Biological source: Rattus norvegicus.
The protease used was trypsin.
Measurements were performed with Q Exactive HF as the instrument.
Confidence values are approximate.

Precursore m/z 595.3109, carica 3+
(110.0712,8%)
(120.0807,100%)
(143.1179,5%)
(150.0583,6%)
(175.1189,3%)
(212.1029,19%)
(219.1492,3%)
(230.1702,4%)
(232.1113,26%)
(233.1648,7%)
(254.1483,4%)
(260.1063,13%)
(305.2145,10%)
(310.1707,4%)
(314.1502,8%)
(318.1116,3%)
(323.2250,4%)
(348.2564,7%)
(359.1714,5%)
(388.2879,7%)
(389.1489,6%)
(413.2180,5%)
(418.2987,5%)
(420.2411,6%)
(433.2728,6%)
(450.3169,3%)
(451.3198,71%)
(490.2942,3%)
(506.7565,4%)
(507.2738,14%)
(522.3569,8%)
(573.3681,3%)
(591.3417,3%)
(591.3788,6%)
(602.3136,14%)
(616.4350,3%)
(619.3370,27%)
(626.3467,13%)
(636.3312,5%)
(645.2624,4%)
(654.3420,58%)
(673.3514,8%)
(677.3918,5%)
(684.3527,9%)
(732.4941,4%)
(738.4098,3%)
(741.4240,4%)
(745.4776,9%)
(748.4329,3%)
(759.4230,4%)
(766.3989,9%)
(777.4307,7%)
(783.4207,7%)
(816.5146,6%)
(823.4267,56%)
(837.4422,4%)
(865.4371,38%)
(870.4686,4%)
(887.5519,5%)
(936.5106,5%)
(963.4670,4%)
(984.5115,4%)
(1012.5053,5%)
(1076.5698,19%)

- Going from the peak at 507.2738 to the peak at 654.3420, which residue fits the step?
  Between the peaks lies a gap of 147.0682, matching phenylalanine (F), for which the residue mass is 147.0684.

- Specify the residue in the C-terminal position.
  Lysine, i.e. K.

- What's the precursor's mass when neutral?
  Multiplying (m/z − 1.00728) by 3 gives a neutral mass of 1782.911 Da.

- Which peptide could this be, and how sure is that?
  1. (tmtpro)-DSFPNFVAC(triox)K(tmtpro)	probable

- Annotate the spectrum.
  120.08 (imm F), 451.32 (y1), 654.34 (b3), 865.44 (b5), 212.10 (internal PN), 602.31 (y2), 507.27 (b2), 626.35 (a3), 305.21 (intact tag), 673.35 (y3), 420.24 (b1), 1012.51 (b6), 359.17 (internal FPN), 636.33 (b3-H2O), 837.44 (a5), 984.51 (a6)